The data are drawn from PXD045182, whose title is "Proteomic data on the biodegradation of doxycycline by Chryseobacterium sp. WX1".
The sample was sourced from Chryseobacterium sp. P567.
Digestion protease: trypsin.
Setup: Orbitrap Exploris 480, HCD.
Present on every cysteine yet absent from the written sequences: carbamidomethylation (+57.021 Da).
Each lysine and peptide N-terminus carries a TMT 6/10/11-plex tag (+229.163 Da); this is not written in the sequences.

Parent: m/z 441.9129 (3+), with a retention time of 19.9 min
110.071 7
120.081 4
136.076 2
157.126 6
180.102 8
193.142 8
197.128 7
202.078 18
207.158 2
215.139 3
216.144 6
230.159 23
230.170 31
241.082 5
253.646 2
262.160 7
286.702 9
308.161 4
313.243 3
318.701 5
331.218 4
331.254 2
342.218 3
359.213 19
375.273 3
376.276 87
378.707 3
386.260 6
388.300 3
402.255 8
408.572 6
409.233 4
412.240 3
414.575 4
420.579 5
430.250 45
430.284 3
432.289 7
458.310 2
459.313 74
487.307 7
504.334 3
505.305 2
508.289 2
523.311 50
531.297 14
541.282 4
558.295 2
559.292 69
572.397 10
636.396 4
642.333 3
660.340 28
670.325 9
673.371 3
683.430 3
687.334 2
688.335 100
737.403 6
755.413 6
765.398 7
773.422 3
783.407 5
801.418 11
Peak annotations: y1 376.276, y2 523.311, y2^2 262.160, y3 636.396, y3^2 318.701, b1 359.213, b2 430.250, b3 559.292, b4 688.335, b5 801.418, y2-CH4SO 459.313, y2-CH4SO^2 230.159, y2-NH3^2 253.646, y3-CH4SO 572.397, y3-CH4SO^2 286.702, b2-H2O 412.240, b3-H2O 541.282, b4-H2O 670.325, b5-H2O 783.407, a1 331.218, a2 402.255, a3 531.297, a4 660.340, a5 773.422, precursor-CH4SO^3 420.579, cleaved tag 230.170
Candidates, best first:
  EAEELM(+15.99)K, very high
PTMs: oxidation on M6; Elemental formula: C51[13C]8H100N10[15N]2O19S; Monoisotopic mass: 1322.7157 Da; Precursor mass error: +0.8 ppm; Cleavages seen: 6 of 6; Stretches of unproven order: none